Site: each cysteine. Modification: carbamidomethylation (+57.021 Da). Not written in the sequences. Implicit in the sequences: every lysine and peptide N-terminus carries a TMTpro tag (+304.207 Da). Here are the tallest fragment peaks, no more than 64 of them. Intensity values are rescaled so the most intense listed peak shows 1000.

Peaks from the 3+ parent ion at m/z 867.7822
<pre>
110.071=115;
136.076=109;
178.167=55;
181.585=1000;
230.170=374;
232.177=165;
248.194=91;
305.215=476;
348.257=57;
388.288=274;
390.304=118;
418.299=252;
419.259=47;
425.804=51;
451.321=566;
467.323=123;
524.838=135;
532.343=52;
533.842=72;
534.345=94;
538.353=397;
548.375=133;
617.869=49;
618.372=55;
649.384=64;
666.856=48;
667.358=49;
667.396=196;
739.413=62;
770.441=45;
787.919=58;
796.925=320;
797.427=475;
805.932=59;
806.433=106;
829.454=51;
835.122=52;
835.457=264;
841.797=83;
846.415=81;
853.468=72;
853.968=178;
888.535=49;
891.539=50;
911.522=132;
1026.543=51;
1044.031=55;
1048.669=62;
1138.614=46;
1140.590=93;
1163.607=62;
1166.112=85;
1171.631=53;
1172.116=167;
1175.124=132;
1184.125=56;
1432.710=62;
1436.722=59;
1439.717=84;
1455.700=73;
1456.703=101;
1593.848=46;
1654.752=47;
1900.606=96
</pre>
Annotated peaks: tag ion = 305.215, a1 = 390.304, b1 = 418.299, b2^2 = 425.804, y1 = 451.321, b3-98^2 = 467.323, b4-98^2 = 524.838, y2 = 538.353, b6-98^2 = 617.869, b6-98^2 isotope = 618.372, y3-18 = 649.384, b6^2 = 666.856, b6^2 isotope = 667.358, y3 = 667.396, b8-98^2 = 739.413, b9-98^2 = 796.925, b9-98^2 isotope = 797.427, prec-98^3 = 835.122, b10-98^2 = 853.468, y5 = 911.522, y6 = 1026.543, b4-98 = 1048.669, y7 = 1140.590, y10 = 1455.700, y10 isotope = 1456.703
Assignment: IKT(+79.97)DGEENDIMESK 99%
Monoisotopic mass: 2600.3226 Da
Precursor error: +0.8 ppm
Matched intensity: 46%
Backbone bonds with an ion: 10 of 13
From protein: RNA helicase (PF3D7_1231600, Q8I5A4)
Order not shown by the fragments: T3-D4, G5-E6, I10-M11

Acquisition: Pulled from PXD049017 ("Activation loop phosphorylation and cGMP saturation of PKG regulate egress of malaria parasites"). The analysed material came from Plasmodium falciparum 3D7. Sample details: strain: 3D7; material: schizonts; treatment: compound 2 for 2 h then washout for 15 min; extract: phosphopeptides (SMOAC TiO2 and Fe-NTA), high pH reversed-phase fraction; tmt mix: PKG-GFP control, pkg T695A and pkg T695E lines (rapamycin treated), 3 biological x 2 technical replicates; fraction: 4. Digest: trypsin. Run on Orbitrap Eclipse, fragmented with HCD.